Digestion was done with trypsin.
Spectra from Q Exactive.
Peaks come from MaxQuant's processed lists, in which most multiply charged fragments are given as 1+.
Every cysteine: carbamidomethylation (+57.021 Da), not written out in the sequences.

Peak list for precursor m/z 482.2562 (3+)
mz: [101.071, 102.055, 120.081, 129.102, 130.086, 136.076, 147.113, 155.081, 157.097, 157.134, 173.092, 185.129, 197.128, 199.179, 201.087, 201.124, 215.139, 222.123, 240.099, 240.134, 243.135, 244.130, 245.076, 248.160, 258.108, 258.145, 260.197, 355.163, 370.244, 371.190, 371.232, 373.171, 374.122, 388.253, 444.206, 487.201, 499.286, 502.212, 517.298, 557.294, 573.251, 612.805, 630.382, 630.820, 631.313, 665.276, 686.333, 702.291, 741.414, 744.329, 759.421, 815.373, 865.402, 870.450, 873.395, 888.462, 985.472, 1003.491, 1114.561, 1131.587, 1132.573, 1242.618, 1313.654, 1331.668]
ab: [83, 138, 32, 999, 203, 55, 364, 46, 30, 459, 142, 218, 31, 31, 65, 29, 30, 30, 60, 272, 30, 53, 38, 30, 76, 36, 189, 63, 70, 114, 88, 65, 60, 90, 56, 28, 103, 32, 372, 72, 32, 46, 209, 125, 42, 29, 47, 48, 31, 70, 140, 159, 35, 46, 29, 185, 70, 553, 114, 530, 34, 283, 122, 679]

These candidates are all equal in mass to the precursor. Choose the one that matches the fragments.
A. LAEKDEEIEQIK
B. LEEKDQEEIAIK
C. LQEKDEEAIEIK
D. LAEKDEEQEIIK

A, i.e. LAEKDEEIEQIK. Ion matches (b and y): 15 for A, 4 for B, 5 for C and 13 for D.

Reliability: high, 99%
Explained peaks: 147.113 is y1+ | 260.197 is y2+ | 388.253 is y3+ | 517.298 is y4+ | 630.382 is y5+ | 759.421 is y6+ | 888.462 is y7+ | 1003.491 is y8+ | 1131.587 is y9+ | 630.820 is y10++ | 1331.668 is y11+ | 185.129 is b2+ | 557.294 is b5+ | 686.333 is b6+ | 815.373 is b7+ | 129.102 is y1-H2O+ | 130.086 is y1-NH3+ | 370.244 is y3-H2O+ | 371.232 is y3-NH3+ | 499.286 is y4-H2O+ | 741.414 is y6-H2O+ | 870.450 is y7-H2O+ | 985.472 is y8-H2O+ | 1114.561 is y9-NH3+ | 1242.618 is y10-H2O+ | 1313.654 is y11-H2O+ | 157.134 is a2+ | 173.092 is internal AE-CO | 201.087 is internal AE | 215.139 is internal EI-CO | 240.099 is internal EQ-H2O | 240.134 is internal EK-H2O | 243.135 is internal EI | 244.130 is internal KD | 245.076 is internal DE | 258.108 is internal EQ | 258.145 is internal EK | 355.163 is internal EKD-H2O | 371.190 is internal IEQ | 373.171 is internal EKD | 374.122 is internal DEE | 444.206 is internal AEKD | 487.201 is internal DEEI | 502.212 is internal EKDE | 101.071 is imm. Q | 102.055 is imm. E